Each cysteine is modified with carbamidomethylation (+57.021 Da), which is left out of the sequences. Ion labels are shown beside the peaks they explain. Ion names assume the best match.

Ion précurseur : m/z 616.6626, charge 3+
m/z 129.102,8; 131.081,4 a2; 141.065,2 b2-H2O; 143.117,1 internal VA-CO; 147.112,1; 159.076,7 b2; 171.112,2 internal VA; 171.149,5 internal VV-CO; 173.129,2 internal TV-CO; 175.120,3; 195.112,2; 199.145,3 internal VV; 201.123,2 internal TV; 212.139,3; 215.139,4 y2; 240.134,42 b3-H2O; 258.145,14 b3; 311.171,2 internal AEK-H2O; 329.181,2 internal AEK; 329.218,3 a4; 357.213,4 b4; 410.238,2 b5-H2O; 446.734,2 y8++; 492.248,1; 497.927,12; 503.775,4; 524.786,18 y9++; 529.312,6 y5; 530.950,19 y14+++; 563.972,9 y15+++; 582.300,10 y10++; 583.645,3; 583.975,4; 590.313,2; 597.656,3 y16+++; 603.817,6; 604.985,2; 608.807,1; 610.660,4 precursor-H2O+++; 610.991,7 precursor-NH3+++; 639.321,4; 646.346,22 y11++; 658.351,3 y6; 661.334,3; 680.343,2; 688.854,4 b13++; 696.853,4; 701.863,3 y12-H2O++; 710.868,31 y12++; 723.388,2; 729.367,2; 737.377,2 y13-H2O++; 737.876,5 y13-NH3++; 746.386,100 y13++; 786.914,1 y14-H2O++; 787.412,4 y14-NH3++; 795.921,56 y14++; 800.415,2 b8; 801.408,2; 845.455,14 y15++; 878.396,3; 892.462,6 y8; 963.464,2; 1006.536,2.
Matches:
1) GTVVAEKDRPHEGTRPV - 99%
Modifications: none; Theoretical neutral mass: 1846.9650 Da; Precursor mass error: +0.5 ppm; Protein: Coronin-1A (CORO1A, P31146); Protein positions: 208-224; Species: Homo sapiens; Precursor neutral mass: 1846.966 Da; Specificity: one end was not made by the enzyme

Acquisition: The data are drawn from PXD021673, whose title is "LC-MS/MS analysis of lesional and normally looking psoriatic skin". The sample derives from Homo sapiens. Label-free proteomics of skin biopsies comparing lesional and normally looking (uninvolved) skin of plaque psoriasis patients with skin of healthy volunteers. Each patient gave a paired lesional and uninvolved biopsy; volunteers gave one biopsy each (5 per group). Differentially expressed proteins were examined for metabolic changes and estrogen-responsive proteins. Sample details: material: healthy skin; clinical group: healthy volunteer. Digest: trypsin. The instrument in this experiment was Q Exactive; ions were fragmented by HCD.